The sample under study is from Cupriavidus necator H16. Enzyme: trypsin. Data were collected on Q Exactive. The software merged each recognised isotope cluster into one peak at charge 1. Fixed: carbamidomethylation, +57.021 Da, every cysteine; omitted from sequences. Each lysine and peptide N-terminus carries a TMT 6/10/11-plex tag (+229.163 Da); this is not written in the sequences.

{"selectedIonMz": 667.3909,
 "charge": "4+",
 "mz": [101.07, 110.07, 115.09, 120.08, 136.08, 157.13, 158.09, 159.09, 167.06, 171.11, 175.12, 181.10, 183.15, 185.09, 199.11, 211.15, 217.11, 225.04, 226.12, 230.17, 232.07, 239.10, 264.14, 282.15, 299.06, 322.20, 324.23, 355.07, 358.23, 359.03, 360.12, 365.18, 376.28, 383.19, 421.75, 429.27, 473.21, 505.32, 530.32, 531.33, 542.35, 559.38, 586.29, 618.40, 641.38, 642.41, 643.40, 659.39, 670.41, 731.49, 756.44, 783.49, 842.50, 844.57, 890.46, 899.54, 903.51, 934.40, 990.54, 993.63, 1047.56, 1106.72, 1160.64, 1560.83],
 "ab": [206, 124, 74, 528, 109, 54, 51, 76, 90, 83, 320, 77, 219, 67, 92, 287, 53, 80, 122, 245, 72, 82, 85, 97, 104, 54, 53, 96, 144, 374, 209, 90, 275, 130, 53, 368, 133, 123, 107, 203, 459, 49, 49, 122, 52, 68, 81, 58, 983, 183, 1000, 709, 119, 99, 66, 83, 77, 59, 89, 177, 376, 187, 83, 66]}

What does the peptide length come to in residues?
Peptide length = 23 residues.

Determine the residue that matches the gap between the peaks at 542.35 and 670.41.
The gap amounts to 128.06; the matching residue is glutamine (Q) at residue mass 128.06.

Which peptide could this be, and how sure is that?
QALQLPLLPTTTIGSFPQTAAIR
Posterior probability: 99%
Competing matches: none in contention

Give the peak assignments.
175.12 (y1+), 531.33 (y5+), 659.39 (y6+), 756.44 (y7+), 903.51 (y8+), 990.54 (y9+), 1047.56 (y10+), 1160.64 (y11+), 358.23 (b1+), 429.27 (b2+), 542.35 (b3+), 670.41 (b4+), 783.49 (b5+), 993.63 (b7+), 1106.72 (b8+), 158.09 (y1-NH3+), 641.38 (y6-H2O+), 171.11 (internal IG), 181.10 (internal PT-H2O), 183.15 (internal LP-CO), 199.11 (internal PT), 211.15 (internal LP), 226.12 (internal PQ), 324.23 (internal LPL), 101.07 (immonium Q), 120.08 (immonium F), 230.17 (cleaved tag)